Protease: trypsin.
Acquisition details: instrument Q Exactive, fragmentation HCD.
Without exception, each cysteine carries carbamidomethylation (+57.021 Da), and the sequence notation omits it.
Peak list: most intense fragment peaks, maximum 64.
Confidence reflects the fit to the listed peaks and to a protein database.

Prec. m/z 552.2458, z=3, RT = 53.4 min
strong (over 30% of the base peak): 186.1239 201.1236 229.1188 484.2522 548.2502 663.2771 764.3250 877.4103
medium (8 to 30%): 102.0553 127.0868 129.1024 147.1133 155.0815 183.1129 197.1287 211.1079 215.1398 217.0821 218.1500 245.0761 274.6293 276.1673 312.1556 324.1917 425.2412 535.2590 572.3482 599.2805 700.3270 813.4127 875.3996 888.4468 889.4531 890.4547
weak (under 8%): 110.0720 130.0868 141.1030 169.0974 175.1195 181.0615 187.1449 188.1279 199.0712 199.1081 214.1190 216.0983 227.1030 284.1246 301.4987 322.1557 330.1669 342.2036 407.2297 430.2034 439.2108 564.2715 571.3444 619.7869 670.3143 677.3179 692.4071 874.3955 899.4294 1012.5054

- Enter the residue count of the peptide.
  Its length is 15 residues.

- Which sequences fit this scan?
  DEGPEN[Deamidated]LTQAHEDAK, 98%

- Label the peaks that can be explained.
  102.0553 -> imm E, 110.0720 -> imm H, 129.1024 -> y1-H2O, 130.0868 -> y1-NH3, 147.1133 -> y1, 201.1236 -> y2-NH3, 217.0821 -> a2, 218.1500 -> y2, 245.0761 -> b2, 284.1246 -> int EGP, 312.1556 -> int N[Deamidated]LT-H2O, 330.1669 -> int N[Deamidated]LT, 564.2715 -> y10++, 599.2805 -> y5, 619.7869 -> y11-H2O++, 670.3143 -> y6, 677.3179 -> y12++, 899.4294 -> y8, 1012.5054 -> y9

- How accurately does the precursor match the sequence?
  Error in ppm: +2.3 (calculated m/z 552.2446).

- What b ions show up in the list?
  b2.

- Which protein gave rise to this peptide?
  Annexin A6 (ANXA6, P51901, Gallus gallus), residues 508 to 522; it is shared, with other genes numbering 1.

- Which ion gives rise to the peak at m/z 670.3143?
  At m/z 670.3143 the ion is y6, which denotes the last 6 residues (AHEDAK), charge 1+.